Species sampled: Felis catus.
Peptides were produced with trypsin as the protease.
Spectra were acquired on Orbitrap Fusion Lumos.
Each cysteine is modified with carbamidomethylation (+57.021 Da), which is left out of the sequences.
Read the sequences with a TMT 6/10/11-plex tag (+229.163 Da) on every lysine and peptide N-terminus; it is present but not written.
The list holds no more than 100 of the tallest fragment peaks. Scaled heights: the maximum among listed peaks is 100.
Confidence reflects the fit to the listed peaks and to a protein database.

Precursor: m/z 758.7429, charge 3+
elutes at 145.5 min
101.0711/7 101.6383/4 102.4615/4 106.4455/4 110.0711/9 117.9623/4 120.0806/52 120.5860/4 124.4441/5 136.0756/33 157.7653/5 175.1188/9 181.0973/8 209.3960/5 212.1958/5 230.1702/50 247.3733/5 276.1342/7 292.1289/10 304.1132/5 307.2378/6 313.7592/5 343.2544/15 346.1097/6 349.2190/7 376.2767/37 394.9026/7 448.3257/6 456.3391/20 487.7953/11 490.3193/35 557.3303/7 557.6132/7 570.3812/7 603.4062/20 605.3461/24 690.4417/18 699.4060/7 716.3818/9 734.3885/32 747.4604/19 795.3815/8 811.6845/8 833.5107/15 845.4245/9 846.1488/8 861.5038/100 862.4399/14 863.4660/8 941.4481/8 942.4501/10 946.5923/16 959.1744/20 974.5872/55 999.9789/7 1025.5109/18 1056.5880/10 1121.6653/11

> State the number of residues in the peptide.
It contains 15 residues.

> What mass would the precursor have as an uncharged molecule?
2273.207 Da. Working: subtract the proton mass 1.00728 from the m/z, then multiply by 3.

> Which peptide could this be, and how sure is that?
IIFSGNLFQYQEDNK
Estimated probability: 0.99
Not ruled out: none

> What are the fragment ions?
imm. Q = 101.0711; imm. F = 120.0806; imm. Y = 136.0756; tag ion = 230.1702; internal FQ = 276.1342; internal QY = 292.1289; b1 = 343.2544; y1 = 376.2767; b2 = 456.3391; y2 = 490.3193; b3 = 603.4062; y3 = 605.3461; b4 = 690.4417; y4-H2O = 716.3818; y4 = 734.3885; b5 = 747.4604; a6 = 833.5107; y5-NH3 = 845.4245; b6 = 861.5038; y5 = 862.4399; a7 = 946.5923; b7 = 974.5872; y6 = 1025.5109; b8 = 1121.6653

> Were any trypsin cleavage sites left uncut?
Count: 0.

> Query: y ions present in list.
y1, y2, y3, y4, y5 and y6.

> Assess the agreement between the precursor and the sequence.
m/z calculated: 758.7439. Resulting error: -1.3 ppm.

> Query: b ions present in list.
b1, b2, b3, b4, b5, b6, b7 and b8.